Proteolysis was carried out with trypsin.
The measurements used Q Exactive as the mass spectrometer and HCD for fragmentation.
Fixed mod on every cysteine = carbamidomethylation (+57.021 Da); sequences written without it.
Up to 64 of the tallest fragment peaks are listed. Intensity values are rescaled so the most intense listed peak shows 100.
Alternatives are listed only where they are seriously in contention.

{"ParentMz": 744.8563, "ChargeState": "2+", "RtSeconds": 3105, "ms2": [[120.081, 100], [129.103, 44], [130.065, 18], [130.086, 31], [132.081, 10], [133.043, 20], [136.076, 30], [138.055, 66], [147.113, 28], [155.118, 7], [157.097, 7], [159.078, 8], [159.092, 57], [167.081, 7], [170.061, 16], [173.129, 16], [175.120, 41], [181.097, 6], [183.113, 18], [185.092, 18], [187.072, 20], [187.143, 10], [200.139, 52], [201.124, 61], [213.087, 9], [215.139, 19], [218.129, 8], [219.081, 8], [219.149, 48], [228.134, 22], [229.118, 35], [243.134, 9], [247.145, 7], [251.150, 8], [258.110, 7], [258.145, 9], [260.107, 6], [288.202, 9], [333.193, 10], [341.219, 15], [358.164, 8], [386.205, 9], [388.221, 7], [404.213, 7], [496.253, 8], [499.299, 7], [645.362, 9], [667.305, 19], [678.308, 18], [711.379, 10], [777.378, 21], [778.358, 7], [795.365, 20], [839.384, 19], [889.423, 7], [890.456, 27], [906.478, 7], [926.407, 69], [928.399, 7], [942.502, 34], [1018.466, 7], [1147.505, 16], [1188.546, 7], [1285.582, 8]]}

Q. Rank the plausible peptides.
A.
#1 DLLEEDELQEQK - 99%

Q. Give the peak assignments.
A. 129.103 -> y1-H2O+, 130.086 -> y1-NH3+, 147.113 -> y1+, 201.124 -> a2+, 229.118 -> b2+, 258.145 -> y2-NH3+, 386.205 -> y3-H2O+, 404.213 -> y3+, 645.362 -> y5+, 889.423 -> y7+, 1018.466 -> y8+, 1147.505 -> y9+

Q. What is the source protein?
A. Tyrosine-protein phosphatase non-receptor type 23 (Ptpn23, Q6PB44), residues 461 to 472.

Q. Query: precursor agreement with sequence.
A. The error is -0.7 ppm, given a calculated m/z of 744.8568.

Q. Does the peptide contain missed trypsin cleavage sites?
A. No.